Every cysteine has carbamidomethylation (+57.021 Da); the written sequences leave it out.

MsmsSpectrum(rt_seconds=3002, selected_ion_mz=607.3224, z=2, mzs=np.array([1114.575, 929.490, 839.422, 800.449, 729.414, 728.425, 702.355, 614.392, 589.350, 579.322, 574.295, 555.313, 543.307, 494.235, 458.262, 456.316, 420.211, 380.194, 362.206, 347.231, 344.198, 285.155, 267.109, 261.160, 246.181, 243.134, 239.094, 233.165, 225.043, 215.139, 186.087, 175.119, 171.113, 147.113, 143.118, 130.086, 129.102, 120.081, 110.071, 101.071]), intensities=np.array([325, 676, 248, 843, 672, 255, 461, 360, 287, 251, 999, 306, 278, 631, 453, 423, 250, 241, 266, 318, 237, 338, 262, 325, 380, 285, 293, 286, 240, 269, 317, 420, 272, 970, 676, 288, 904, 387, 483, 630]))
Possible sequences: {"VGQEADGTPIVK": 0.99}
Mods: none
Elemental formula: C52H88N14O19
Calculated mass: 1212.6350 Da
Precursor error: -3.9 ppm
Share of listed intensity explained: 41%
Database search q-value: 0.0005
Marked peaks: 101.071 is imm. Q; 129.102 is a2; 130.086 is y1-NH3; 147.113 is y1; 246.181 is y2; 285.155 is b3; 456.316 is y4; 614.392 is y6; 729.414 is y7; 800.449 is y8; 929.490 is y9; 1114.575 is y11

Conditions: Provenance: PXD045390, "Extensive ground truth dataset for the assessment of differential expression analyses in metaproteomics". The peptides come from proteins digested with trypsin. Which instrument and fragmentation? Orbitrap Exploris 480 and HCD.